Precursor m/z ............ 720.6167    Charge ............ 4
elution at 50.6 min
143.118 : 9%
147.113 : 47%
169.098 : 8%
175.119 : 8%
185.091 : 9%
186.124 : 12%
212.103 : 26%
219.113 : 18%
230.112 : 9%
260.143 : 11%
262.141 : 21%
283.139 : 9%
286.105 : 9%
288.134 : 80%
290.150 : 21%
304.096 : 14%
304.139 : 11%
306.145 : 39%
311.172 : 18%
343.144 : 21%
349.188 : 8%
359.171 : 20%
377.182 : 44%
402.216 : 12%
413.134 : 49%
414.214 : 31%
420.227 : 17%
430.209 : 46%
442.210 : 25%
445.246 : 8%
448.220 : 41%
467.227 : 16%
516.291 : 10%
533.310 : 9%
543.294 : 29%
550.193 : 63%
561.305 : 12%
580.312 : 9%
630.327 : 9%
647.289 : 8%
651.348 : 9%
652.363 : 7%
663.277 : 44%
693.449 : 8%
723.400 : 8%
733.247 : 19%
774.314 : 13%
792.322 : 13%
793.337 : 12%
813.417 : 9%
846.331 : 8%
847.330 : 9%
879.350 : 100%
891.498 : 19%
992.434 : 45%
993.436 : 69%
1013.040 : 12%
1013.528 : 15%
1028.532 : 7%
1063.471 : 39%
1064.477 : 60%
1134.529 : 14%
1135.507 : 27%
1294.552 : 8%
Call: MPNVPSTQPAIMKPTEEHPAYTQIAK, probability 0.60
Ions assigned: y1 at 147.113, y6 at 723.400, y8 at 891.498, y18^2 at 1013.040, y22^3 at 813.417, b3 at 343.144, b4 at 442.210, a4 at 414.214

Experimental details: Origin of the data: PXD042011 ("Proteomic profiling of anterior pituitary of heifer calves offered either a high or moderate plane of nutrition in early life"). Biological source: Bos taurus. Sample conditions: material: anterior pituitary; treatment: high plane of nutrition; time: 21 weeks of age. The protease used was trypsin. Spectra from Q Exactive HF, fragmentation method HCD.